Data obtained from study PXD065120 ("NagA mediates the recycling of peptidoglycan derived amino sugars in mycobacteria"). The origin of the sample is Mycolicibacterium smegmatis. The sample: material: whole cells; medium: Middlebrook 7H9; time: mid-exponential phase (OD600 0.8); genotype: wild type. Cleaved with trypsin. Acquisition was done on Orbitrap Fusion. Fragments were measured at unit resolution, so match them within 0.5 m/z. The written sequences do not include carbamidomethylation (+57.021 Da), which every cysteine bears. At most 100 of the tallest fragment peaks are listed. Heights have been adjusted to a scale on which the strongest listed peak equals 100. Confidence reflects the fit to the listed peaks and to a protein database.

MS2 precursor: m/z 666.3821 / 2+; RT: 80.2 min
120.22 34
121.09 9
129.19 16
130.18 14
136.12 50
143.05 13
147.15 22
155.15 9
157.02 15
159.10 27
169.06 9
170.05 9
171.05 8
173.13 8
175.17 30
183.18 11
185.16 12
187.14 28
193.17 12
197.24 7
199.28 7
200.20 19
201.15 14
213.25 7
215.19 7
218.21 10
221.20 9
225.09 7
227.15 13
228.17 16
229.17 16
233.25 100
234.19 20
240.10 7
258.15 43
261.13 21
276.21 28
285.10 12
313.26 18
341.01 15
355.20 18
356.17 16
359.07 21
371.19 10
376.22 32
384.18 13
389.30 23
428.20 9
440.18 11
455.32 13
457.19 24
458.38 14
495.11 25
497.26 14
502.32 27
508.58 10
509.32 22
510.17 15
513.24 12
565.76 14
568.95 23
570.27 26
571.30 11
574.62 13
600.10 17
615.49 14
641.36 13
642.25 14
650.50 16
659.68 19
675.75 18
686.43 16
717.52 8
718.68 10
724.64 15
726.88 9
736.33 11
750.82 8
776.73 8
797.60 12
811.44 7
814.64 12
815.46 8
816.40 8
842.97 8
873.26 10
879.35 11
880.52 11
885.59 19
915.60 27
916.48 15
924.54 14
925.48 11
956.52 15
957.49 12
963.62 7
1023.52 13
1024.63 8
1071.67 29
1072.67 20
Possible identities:
1. FLDAAQAIIIEK	0.99
Mods: none | Elemental formula: C62H102N14O18 | Theoretical neutral mass: 1330.7497 Da | Precursor error: -0.0 ppm | From protein: Transcriptional regulator, TetR family (MSMEI_4723, I7G658) | Organism: Mycolicibacterium smegmatis
Ions assigned: 147.15 -> y1; 233.25 -> a2; 258.15 -> y2-H2O; 261.13 -> b2; 276.21 -> y2; 376.22 -> b3; 389.30 -> y3; 502.32 -> y4; 615.49 -> y5; 686.43 -> y6; 814.64 -> y7; 815.46 -> y7 iso1; 885.59 -> y8; 956.52 -> y9; 1071.67 -> y10; 1072.67 -> y10 iso1